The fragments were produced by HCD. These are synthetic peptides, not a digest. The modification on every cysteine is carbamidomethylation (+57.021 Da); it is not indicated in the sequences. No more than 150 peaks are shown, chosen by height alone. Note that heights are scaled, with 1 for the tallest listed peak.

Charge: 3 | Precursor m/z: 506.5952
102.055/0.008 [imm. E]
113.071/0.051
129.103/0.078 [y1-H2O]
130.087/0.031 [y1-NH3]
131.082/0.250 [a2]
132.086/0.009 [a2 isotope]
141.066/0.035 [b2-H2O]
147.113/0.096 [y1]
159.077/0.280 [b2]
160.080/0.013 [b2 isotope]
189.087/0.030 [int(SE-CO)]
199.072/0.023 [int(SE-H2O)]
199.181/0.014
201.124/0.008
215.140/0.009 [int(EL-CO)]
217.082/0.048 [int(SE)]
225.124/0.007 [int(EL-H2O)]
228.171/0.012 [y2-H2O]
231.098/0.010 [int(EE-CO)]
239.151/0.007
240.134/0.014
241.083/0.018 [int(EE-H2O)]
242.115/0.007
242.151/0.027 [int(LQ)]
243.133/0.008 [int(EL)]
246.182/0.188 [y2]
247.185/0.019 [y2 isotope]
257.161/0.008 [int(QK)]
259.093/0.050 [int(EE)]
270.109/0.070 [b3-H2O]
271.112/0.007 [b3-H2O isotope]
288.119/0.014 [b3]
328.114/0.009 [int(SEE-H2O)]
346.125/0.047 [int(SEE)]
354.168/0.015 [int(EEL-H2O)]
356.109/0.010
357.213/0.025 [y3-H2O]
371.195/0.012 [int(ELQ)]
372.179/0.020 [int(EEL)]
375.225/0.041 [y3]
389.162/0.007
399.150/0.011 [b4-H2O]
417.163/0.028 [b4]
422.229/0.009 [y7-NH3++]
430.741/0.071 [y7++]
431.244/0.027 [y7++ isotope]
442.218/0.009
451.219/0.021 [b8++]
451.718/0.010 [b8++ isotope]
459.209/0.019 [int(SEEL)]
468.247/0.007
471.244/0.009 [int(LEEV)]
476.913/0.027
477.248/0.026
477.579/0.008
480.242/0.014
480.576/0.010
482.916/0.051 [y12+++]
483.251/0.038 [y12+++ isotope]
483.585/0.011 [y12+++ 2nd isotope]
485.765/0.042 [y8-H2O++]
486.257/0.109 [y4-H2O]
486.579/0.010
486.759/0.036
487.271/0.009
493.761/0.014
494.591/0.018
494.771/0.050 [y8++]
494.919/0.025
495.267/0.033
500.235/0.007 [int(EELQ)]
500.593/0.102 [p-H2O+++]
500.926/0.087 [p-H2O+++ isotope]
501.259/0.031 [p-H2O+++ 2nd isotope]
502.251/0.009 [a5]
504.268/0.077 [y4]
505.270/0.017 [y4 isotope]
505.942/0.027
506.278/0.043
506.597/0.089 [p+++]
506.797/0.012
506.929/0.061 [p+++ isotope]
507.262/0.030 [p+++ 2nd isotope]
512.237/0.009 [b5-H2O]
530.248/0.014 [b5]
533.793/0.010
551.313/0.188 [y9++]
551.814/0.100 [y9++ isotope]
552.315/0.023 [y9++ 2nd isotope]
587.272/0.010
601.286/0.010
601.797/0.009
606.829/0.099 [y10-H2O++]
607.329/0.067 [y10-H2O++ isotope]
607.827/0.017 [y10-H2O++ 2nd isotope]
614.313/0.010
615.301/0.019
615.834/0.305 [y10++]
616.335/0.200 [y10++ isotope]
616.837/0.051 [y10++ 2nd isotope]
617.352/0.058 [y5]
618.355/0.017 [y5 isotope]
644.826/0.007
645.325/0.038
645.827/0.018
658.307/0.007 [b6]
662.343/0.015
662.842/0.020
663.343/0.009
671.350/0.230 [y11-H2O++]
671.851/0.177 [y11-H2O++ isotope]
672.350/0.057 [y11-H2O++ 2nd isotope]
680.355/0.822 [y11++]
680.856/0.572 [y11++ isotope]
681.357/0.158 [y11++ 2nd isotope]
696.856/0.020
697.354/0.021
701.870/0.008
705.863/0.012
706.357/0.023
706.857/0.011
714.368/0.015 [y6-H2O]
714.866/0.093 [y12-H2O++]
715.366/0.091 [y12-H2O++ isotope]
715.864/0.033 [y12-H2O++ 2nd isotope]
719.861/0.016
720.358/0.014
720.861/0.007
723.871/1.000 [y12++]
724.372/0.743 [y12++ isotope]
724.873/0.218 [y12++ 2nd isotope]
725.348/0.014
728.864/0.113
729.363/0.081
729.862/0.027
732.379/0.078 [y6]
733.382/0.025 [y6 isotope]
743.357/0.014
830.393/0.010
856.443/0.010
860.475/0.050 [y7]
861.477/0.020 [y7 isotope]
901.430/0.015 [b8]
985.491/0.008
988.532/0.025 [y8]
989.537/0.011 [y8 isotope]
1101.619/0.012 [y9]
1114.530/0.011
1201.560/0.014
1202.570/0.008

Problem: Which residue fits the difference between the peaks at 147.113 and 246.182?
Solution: Between the peaks lies a gap of 99.069, matching valine (V), for which the residue mass is 99.068.

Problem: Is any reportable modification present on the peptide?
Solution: The answer is no.

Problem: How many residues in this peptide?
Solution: Peptide length = 13 residues.

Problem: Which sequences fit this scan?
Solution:
1. ASEELQKDLEEVK: confident